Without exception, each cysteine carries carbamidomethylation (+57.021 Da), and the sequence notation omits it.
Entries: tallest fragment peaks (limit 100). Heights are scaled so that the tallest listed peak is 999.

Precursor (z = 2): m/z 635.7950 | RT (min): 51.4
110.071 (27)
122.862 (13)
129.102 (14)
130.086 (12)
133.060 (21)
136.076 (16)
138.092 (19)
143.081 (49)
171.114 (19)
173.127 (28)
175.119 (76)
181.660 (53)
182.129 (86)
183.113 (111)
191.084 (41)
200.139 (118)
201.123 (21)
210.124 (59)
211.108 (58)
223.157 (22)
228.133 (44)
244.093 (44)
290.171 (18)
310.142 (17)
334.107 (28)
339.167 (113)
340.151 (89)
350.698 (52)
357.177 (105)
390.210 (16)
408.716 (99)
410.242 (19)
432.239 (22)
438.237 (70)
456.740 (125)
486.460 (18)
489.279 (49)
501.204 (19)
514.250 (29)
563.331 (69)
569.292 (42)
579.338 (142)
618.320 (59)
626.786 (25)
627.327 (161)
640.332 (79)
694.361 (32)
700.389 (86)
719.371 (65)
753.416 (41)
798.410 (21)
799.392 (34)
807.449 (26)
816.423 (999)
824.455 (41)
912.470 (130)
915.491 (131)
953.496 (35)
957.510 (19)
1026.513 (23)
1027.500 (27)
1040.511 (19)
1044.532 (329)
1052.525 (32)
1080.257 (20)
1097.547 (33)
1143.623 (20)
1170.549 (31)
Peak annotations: immonium H 110.071, y1+ 175.119, b2+ 244.093, y6++ 350.698, y8++ 456.740, y4-NH3+ 489.279, y9++ 514.250, y5+ 563.331, prec-H2O++ 626.786, y6+ 700.389, y8+ 912.470, y9+ 1027.500
Putative peptide: DQDPDHGLAFR
Estimated probability: 0.99
Modifications: none
Precursor mass error: +1.3 ppm
Bonds covered: 5 of 10
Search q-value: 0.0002
Protein match: Uncharacterized protein Rv2568c (Rv2568c, P9WL95)
Position in protein: 115-125
Taxon: Mycobacterium tuberculosis
Neutral mass: 1269.575 Da
Order taken from the database: D1-Q2, P4-D5, G7-F10
Probably mixed in: QVEVPTEVSQR/2 at m/z 636.33, with b2+ 228.133, b3+ 357.177, y3+ 390.210, y5+ 618.320, y6+ 719.371, y7+ 816.423, y8+ 915.491, y9+ 1044.532, b10+ 1097.547

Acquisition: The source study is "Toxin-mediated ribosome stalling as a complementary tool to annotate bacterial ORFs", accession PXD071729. The sample comes from Mycobacterium tuberculosis H37Rv. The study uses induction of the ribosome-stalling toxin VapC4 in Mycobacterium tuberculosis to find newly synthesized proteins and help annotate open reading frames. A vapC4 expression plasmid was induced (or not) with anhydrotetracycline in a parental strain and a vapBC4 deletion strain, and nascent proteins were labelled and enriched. Digestion protease: trypsin. Instrument: Orbitrap Eclipse.